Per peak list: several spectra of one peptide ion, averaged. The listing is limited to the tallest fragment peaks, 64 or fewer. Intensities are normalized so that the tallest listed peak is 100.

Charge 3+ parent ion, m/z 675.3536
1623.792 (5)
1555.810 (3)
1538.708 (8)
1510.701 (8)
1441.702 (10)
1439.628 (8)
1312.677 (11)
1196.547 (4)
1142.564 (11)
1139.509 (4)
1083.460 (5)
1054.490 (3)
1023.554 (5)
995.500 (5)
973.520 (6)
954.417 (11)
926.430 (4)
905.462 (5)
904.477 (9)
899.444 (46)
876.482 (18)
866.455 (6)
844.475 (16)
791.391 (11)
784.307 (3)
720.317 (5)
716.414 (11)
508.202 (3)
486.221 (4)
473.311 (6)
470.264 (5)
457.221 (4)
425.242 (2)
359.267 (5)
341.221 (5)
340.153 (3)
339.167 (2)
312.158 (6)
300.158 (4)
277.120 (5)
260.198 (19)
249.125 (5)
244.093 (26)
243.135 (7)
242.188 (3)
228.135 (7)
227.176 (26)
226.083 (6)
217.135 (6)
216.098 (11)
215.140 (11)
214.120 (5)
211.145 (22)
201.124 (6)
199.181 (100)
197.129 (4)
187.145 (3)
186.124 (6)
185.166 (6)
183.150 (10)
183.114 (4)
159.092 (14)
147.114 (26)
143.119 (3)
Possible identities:
1. IINELEGIFEGAGWNVIK and a sodium ion in place of a proton (+21.982 Da), position not fixed by the fragments (high, 99%)
Protein match: Pyruvate dehydrogenase E1 component (aceE, P0AFG8); Residues: 275-292; Species: Escherichia coli
Peak assignments:
1623.792 (5) [n/a]
1555.810 (3) [n/a]
1538.708 (8) [n/a]
1510.701 (8) [n/a]
1441.702 (10) [y13]
1439.628 (8) [n/a]
1312.677 (11) [n/a]
1196.547 (4) [n/a]
1142.564 (11) [n/a]
1139.509 (4) [n/a]
1083.460 (5) [n/a]
1054.490 (3) [n/a]
1023.554 (5) [n/a]
995.500 (5) [n/a]
973.520 (6) [y9]
954.417 (11) [n/a]
926.430 (4) [n/a]
905.462 (5) [n/a]
904.477 (9) [b8]
899.444 (46) [y16++]
876.482 (18) [a8]
866.455 (6) [n/a]
844.475 (16) [y8]
791.391 (11) [b7]
784.307 (3) [n/a]
720.317 (5) [n/a]
716.414 (11) [y6]
508.202 (3) [internal-NELE(+21.98)]
486.221 (4) [n/a]
473.311 (6) [y4]
470.264 (5) [b4]
457.221 (4) [internal-GWNV]
425.242 (2) [n/a]
359.267 (5) [y3]
341.221 (5) [b3]
340.153 (3) [n/a]
339.167 (2) [n/a]
312.158 (6) [n/a]
300.158 (4) [n/a]
277.120 (5) [internal-FE]
260.198 (19) [y2]
249.125 (5) [internal-FE-CO]
244.093 (26) [internal-NE]
243.135 (7) [internal-EL]
242.188 (3) [y2-H2O]
228.135 (7) [internal-IN]
227.176 (26) [b2]
226.083 (6) [internal-NE-H2O]
217.135 (6) [n/a]
216.098 (11) [internal-NE-CO]
215.140 (11) [internal-EL-CO]
214.120 (5) [internal-NV]
211.145 (22) [n/a]
201.124 (6) [n/a]
199.181 (100) [a2]
197.129 (4) [n/a]
187.145 (3) [n/a]
186.124 (6) [internal-NV-CO]
185.166 (6) [n/a]
183.150 (10) [n/a]
183.114 (4) [n/a]
159.092 (14) [immonium W]
147.114 (26) [y1]
143.119 (3) [n/a]

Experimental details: The sample was sourced from Escherichia coli. MS2 fragmentation method: HCD.